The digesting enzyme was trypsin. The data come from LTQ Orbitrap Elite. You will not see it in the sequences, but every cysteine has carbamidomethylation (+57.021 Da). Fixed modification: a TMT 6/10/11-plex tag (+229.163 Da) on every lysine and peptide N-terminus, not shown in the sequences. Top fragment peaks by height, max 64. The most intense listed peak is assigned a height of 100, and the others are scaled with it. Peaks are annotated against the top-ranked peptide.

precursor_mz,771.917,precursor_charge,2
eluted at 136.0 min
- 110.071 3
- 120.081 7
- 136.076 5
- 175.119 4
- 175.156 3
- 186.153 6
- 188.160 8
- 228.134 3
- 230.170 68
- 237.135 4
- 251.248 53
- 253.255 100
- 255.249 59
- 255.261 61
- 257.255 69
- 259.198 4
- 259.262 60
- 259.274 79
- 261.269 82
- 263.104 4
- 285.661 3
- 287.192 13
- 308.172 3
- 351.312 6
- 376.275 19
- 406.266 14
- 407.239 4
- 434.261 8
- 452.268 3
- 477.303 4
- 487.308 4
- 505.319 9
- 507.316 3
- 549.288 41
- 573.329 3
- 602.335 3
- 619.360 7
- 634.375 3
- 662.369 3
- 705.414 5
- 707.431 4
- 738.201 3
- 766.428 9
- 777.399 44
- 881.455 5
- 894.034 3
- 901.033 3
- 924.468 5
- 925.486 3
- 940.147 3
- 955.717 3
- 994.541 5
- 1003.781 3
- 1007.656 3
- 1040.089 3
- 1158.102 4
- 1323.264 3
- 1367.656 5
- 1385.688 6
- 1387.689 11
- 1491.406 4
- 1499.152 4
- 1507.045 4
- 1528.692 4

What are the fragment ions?
376.275: y1 +K
505.319: y2 +E
619.360: y3 +N
766.428: y4 +F
881.455: y5 +D
994.541: y6 +L
287.192: b1 +G
434.261: b2 +F
549.288: b3 +D
662.369: b4 +L
777.399: b5 +D
924.468: b6 +F
487.308: y2-H2O
602.335: y3-NH3
259.198: a1
406.266: a2
634.375: a4
120.081: imm F
230.170: intact tag

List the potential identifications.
{"GFDLDFNEK": "99%"}

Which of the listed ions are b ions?
b1, b2, b3, b4, b5 and b6.

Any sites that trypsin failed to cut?
Missed cleavages: none.

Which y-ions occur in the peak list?
y1, y2, y3, y4, y5 and y6.